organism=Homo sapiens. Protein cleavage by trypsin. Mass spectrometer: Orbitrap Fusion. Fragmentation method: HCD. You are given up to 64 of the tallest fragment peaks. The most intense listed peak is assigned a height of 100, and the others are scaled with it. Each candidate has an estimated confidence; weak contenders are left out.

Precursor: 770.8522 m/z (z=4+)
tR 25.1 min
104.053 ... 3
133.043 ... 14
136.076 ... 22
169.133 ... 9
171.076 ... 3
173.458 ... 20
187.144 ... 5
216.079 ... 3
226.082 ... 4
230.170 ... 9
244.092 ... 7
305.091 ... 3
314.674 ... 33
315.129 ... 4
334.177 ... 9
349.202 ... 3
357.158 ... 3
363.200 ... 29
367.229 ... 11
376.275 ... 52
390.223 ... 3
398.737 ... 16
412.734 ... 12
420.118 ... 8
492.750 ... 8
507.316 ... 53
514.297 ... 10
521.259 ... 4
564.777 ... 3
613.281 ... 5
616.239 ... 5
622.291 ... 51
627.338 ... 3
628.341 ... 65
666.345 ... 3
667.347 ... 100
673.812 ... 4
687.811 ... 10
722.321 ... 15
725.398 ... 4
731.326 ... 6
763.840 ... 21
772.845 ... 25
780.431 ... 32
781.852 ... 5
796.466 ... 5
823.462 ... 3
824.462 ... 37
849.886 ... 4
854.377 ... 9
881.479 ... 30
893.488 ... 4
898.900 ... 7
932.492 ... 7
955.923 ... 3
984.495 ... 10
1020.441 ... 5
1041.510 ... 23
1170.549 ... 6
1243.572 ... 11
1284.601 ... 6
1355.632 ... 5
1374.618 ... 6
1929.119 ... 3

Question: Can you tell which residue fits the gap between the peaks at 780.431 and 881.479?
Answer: Gap 101.048: threonine (T), residue mass 101.048.

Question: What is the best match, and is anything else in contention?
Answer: [+229.1629]-HFNPVC[+57.0215]GSDMSTYANEC[+57.0215]TLC[+57.0215]MK[+229.1629]
Posterior probability: 0.99

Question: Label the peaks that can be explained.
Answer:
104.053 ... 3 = Imm-M
133.043 ... 14 = Imm-C(cam)
136.076 ... 22 = Imm-Y
169.133 ... 9 = unknown
171.076 ... 3 = unknown
173.458 ... 20 = unknown
187.144 ... 5 = unknown
216.079 ... 3 = unknown
226.082 ... 4 = NE-H2O internal
230.170 ... 9 = intact tag
244.092 ... 7 = NE internal
305.091 ... 3 = C[+57.0215]GS internal
314.674 ... 33 = b3++
315.129 ... 4 = ANE internal
334.177 ... 9 = y3++
349.202 ... 3 = unknown
357.158 ... 3 = PVC[+57.0215] internal
363.200 ... 29 = b4++
367.229 ... 11 = b1
376.275 ... 52 = y1
390.223 ... 3 = unknown
398.737 ... 16 = unknown
412.734 ... 12 = b5++
420.118 ... 8 = C[+57.0215]GSD internal
492.750 ... 8 = b6++
507.316 ... 53 = y2
514.297 ... 10 = b2
521.259 ... 4 = b7++
564.777 ... 3 = b8++
613.281 ... 5 = b9-H2O++
616.239 ... 5 = PVC[+57.0215]GSD internal
622.291 ... 51 = b9++
627.338 ... 3 = unknown
628.341 ... 65 = b3
666.345 ... 3 = unknown
667.347 ... 100 = y3
673.812 ... 4 = unknown
687.811 ... 10 = b10++
722.321 ... 15 = b11-H2O++
725.398 ... 4 = b4
731.326 ... 6 = b11++
763.840 ... 21 = unknown
772.845 ... 25 = b12-H2O++
780.431 ... 32 = y4
781.852 ... 5 = b12++
796.466 ... 5 = a5
823.462 ... 3 = unknown
824.462 ... 37 = b5
849.886 ... 4 = unknown
854.377 ... 9 = b13-H2O++
881.479 ... 30 = y5
893.488 ... 4 = unknown
898.900 ... 7 = b14++
932.492 ... 7 = unknown
955.923 ... 3 = b15++
984.495 ... 10 = b6
1020.441 ... 5 = b16++
1041.510 ... 23 = b7
1170.549 ... 6 = y7
1243.572 ... 11 = b9
1284.601 ... 6 = y8
1355.632 ... 5 = y9
1374.618 ... 6 = b10
1929.119 ... 3 = unknown

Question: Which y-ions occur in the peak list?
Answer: y1, y2, y3, y4, y5, y7, y8 and y9.

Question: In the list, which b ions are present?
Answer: b1, b2, b3, b4, b5, b6, b7, b8, b9, b10, b11, b12, b14, b15 and b16.